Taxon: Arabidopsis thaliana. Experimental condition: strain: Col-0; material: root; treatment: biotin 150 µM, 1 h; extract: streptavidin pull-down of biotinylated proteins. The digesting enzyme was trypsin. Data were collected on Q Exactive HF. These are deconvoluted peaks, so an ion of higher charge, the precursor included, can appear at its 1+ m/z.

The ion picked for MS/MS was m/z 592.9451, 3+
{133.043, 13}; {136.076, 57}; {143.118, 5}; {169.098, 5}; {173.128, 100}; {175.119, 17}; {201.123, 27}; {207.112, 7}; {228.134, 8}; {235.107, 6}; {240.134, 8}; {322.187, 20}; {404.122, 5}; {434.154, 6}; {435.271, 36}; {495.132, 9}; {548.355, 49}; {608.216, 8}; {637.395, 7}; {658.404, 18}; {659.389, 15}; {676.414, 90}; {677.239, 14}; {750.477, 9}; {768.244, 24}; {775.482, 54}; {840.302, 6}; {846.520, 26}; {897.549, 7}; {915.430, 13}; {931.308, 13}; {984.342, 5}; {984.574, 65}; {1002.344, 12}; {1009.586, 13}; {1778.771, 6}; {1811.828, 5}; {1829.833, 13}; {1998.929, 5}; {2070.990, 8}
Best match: SSC(cam)C(cam)LC(cam)YAVQILFR
Reliability: secure
Chemical formula: C76H121N21O22S3
Precursor error: -1.3 ppm
Share of listed intensity explained: 60%
Bonds covered: 10 of 13
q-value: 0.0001
Observed mass: 1775.813 Da
Residues whose order the peaks leave open: S1-C4
Peak annotations:
Imm-C(cam) 133.043
Imm-Y 136.076
y(1) 175.119
internal YA-CO 207.112
internal VQ 228.134
internal YA 235.107
y(2) 322.187
internal C(cam)C(cam)L 434.154
y(3) 435.271
b(4) 495.132
y(4) 548.355
b(5) 608.216
y(5)-NH3 659.389
y(5) 676.414
b(6) 768.244
y(6) 775.482
y(7) 846.520
b(7) 931.308
b(8)-H2O 984.342
b(8) 1002.344
y(8) 1009.586